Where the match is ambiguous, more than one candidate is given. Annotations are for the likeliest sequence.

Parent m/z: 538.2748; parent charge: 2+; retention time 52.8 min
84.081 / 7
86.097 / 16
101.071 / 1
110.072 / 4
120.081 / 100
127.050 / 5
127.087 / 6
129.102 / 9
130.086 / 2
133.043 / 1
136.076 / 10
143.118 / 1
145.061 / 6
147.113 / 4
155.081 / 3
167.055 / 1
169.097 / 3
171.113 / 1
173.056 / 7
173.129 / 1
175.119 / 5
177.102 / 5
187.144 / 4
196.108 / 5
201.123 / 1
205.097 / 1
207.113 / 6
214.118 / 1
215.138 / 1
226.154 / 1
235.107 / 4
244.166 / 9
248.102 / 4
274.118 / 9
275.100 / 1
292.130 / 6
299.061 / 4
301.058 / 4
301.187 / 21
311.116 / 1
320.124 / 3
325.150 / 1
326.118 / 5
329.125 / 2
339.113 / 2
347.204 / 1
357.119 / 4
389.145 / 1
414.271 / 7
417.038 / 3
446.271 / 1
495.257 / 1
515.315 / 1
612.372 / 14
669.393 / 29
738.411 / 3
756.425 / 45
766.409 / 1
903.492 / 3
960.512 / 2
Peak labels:
mz,ion
147.113,y1+ +K
244.166,y2+ +P
301.187,y3+ +G
414.271,y4+ +L
515.315,y5+ +T
612.372,y6+ +P
669.393,y7+ +G
756.425,y8+ +S
903.492,y9+ +F
960.512,y10+ +G
173.056,b2+ +N[+0.9840]G
320.124,b3+ +F
129.102,y1-H2O+
130.086,y1-NH3+
226.154,y2-H2O+
738.411,y8-H2O+
389.145,b4-H2O+
145.061,a2+
292.130,a3+
127.087,int(GP-CO)
143.118,int(LG-CO)
155.081,int(GP)
171.113,int(LG)
177.102,int(GF-CO)
187.144,int(TL-CO)
205.097,int(GF)
207.113,int(FS-CO)
215.138,int(TL)
235.107,int(FS)
84.081,imm(K-NH3)
86.097,imm(L/I)
120.081,imm(F)
Plausible peptides:
#1 N[+0.9840]GFSGPTLGPK (confidence 0.99)
PTMs: deamidation on N1
Elemental formula: C48H74N12O16
Calculated monoisotopic mass: 1074.5346 Da
Precursor mass error: +0.4 ppm
Matched intensity: 80%
Backbone bonds with an ion: 10 of 10
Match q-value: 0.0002
Observed mass: 1074.535 Da

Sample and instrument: In terms of species, the sample is from Dreissena polymorpha. Protease used: trypsin. Tandem mass spectra were obtained on Q Exactive HF.